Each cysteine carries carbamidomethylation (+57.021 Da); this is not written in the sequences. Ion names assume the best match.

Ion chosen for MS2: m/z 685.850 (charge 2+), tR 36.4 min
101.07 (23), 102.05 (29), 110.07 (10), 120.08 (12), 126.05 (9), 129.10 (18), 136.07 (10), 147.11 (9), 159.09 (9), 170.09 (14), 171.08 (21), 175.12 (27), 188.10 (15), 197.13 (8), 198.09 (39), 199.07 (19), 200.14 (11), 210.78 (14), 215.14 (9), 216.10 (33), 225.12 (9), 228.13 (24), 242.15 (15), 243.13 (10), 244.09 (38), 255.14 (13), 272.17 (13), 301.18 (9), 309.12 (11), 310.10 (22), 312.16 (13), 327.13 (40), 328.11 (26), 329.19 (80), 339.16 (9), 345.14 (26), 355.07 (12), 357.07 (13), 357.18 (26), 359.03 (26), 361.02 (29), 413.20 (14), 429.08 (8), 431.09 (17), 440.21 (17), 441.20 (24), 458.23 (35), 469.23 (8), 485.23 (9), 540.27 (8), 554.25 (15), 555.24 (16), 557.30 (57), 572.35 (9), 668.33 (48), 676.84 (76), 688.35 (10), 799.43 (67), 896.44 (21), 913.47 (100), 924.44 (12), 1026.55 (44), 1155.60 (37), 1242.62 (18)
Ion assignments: 101.07 -> a1+; 102.05 -> imm. E; 175.12 -> y1+; 188.10 -> a2+; 198.09 -> b2-H2O+; 199.07 -> b2-NH3+; 200.14 -> int. LN-CO; 215.14 -> int. EL-CO; 216.10 -> b2+; 225.12 -> int. EL-H2O; 228.13 -> int. LN; 243.13 -> int. EL; 255.14 -> y2-NH3+; 272.17 -> y2+; 312.16 -> y3-NH3+; 327.13 -> b3-H2O+; 328.11 -> b3-NH3+; 329.19 -> y3+; 339.16 -> int. ELN-H2O; 345.14 -> b3+; 357.18 -> int. ELN; 440.21 -> b4-H2O+; 441.20 -> b4-NH3+; 554.25 -> b5-H2O+; 555.24 -> b5-NH3+; 557.30 -> y5+; 668.33 -> b6-NH3+; 676.84 -> precursor-H2O++; 799.43 -> y7+; 896.44 -> b8-NH3+; 913.47 -> b8+; 1026.55 -> y9+; 1155.60 -> y10+; 1242.62 -> y11+
Sequence: QSELNIEVEGPR
ID confidence: secure
Alternatives: none in contention
Formula: C57H95N17O22
Calculated monoisotopic mass: 1369.6838 Da
Share of listed intensity explained: 70%
Neutral mass: 1369.685 Da
Residues whose order the peaks leave open: L4-N5, I6-E7

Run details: Digestion protease: trypsin. Data were collected on Q Exactive HF-X.